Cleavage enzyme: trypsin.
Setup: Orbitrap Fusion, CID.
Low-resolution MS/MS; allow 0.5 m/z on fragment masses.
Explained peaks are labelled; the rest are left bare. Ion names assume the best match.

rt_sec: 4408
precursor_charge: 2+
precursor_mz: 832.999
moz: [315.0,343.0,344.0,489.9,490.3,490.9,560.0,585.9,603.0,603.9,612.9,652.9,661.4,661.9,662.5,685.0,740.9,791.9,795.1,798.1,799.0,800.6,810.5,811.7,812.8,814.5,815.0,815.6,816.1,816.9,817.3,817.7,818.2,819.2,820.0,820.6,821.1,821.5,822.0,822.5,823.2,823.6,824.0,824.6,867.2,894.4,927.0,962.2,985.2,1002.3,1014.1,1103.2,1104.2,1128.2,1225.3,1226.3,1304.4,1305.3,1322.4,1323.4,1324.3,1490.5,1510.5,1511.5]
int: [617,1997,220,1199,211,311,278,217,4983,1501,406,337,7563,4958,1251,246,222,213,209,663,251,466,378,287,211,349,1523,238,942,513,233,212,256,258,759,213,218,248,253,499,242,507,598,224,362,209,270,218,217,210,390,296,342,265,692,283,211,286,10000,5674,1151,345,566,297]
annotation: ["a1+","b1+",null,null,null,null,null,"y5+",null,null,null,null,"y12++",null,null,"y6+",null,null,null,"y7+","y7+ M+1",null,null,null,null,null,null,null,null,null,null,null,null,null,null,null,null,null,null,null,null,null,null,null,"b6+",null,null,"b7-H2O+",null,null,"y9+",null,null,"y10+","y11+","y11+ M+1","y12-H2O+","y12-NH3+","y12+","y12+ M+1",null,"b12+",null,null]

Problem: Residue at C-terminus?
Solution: Arginine, written R.

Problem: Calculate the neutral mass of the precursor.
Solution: 1663.983 Da, the result of (m/z minus 1.00728) times 2.

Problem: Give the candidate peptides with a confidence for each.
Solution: [TMT6plex]-LPPNSELVQAVLR
Chance of being right: 0.90

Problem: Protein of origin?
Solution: Left-right determination factor 1 (LEFTY1, O75610), residues 107 to 119; it is shared, with other genes numbering 1.

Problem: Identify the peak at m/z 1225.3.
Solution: That peak, m/z 1225.3, is y11+: the last 11 residues (PNSELVQAVLR), charge 1+.

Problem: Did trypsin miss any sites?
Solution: No missed sites.